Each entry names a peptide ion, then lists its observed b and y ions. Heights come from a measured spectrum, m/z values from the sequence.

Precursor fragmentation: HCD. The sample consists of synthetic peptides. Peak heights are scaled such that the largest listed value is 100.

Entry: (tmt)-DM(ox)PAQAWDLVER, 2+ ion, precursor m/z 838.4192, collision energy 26
516.314|100 "y4"
1160.524|58 "b8"
1184.606|55 "y10"
345.197|51 "b1"
175.119|42 "y1"
492.233|38 "b2"
1331.641|22 "y11"
1501.719|22 "b11"
817.420|20 "y6"
788.381|14 "b5"
859.418|12 "b6"
888.457|9 "y7"
1016.516|9 "y8"
1273.608|9 "b9"
660.322|7 "b4"
1372.677|7 "b10"
631.341|6 "y5"
304.162|5 "y2"

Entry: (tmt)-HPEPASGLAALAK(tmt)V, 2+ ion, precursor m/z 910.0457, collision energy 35
367.229|100 "b1"
1452.862|38 "y13"
1226.767|28 "y11"
593.324|21 "b3"
546.381|17 "y3"
475.344|14 "y2"
659.465|13 "y4"
730.502|13 "y5"
801.540|12 "y6"
851.506|8 "b13 2+"
1058.677|7 "y9"
971.645|6 "y8"
613.887|5 "y11 2+"
726.935|4 "y13 2+"
914.624|4 "y7"
545.298|3 "b9 2+"
1018.552|3 "b8"
1129.714|3 "y10"
1160.626|3 "b10"
1273.710|3 "b11"
1355.810|3 "y12"
453.238|2 "b7 2+"
761.414|2 "b5"

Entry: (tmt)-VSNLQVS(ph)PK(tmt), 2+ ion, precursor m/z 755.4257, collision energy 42
473.328|100 "y2"
530.314|56 "b3"
771.456|46 "b5"
329.239|45 "b1"
643.398|32 "b4"
376.276|30 "y1"
416.271|25 "b2"
870.525|11 "b6"
640.327|1 "y3"

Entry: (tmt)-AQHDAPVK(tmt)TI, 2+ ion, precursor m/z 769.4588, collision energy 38
681.352|100 "b4"
857.566|56 "y6"
786.529|51 "y5"
429.266|43 "b2"
752.389|34 "b5"
301.207|31 "b1"
653.388|28 "b8 2+"
972.593|20 "y7"
590.407|19 "y3"
566.325|17 "b3"
1109.652|15 "y8"
703.911|11 "b9 2+"
948.510|10 "b7"
1237.710|7 "y9"
555.329|5 "y8 2+"
689.476|4 "y4"
849.442|4 "b6"

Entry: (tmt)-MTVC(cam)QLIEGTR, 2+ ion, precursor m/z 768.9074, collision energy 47
175.119|100 "y1"
462.258|98 "b2"
361.211|90 "b1"
561.327|81 "b3"
333.188|63 "y3"
721.357|45 "b4"
849.416|35 "b5"
276.167|10 "y2"
575.315|10 "y5"
688.399|8 "y6"
962.500|6 "b6"
976.488|6 "y8"
1075.556|5 "y9"
816.457|4 "y7"
1176.604|3 "y10"

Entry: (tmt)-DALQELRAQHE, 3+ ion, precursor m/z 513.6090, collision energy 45
416.234|100 "b2"
345.197|72 "b1"
529.318|48 "b3"
528.306|40 "b7 2+"
285.119|34 "y2"
148.060|19 "y1"
786.419|18 "b5"
657.377|17 "b4"
627.854|15 "b9 2+"
563.825|10 "b8 2+"
753.400|4 "y6"
899.504|4 "b6"
377.204|3 "y6 2+"
640.316|3 "y5"
484.215|2 "y4"
1010.501|2 "y8"

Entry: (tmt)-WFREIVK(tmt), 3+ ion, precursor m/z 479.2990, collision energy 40
376.276|100 "y1"
475.344|86 "y2"
416.250|38 "b1"
563.318|29 "b2"
588.428|28 "y3"
360.213|26 "b3 2+"
717.471|22 "y4"
424.734|19 "b4 2+"
510.824|11 "y6 2+"
481.276|9 "b5 2+"
530.811|6 "b6 2+"
437.290|4 "y5 2+"
848.462|3 "b4"
961.546|3 "b5"
1060.614|3 "b6"

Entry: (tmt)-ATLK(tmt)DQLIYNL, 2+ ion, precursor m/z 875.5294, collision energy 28
671.429|100 "b8 2+"
752.961|61 "b9 2+"
809.982|55 "b10 2+"
614.887|40 "b7 2+"
494.316|31 "b5 2+"
558.345|9 "b6 2+"
987.624|6 "b5"
246.145|5 "y2"
301.207|5 "b1"
409.208|5 "y3"
763.435|4 "y6"
1228.767|3 "b7"
1341.851|3 "b8"
402.255|2 "b2"
515.339|2 "b3"
522.292|2 "y4"
872.597|2 "b4"
1115.682|1 "b6"
1235.720|1 "y8"
1449.851|1 "y10"

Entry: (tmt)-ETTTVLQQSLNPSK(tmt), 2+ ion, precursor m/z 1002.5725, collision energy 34
1002.567|100 "b7"
560.361|40 "y3"
874.520|19 "y6"
761.424|18 "b5"
674.403|13 "y4"
662.356|12 "b4"
376.276|9 "y1"
359.213|8 "b1"
1130.637|8 "y8"
460.260|5 "b2"
787.488|4 "y5"
1243.721|4 "y9"
561.308|3 "b3"
1444.785|2 "b11"
1217.657|2 "b9"
463.308|2 "y2"
1330.742|1 "b10"
1342.789|1 "y10"
1443.837|1 "y11"
1645.932|1 "y13"

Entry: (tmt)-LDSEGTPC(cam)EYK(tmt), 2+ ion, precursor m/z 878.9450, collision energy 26
458.281|100 "b2"
832.425|100 "b6"
925.465|100 "y5"
1299.609|67 "y9"
343.254|33 "b1"
376.276|33 "y1"
539.339|33 "y2"
674.356|33 "b4"
1083.534|33 "y7"

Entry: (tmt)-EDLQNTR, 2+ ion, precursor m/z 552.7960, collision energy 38
474.240|100 "b2"
631.352|81 "y5"
587.324|46 "b3"
175.119|45 "y1"
715.382|41 "b4"
829.425|24 "b5"
746.379|20 "y6"
359.213|18 "b1"
276.167|11 "y2"
518.268|8 "y4"
390.210|5 "y3"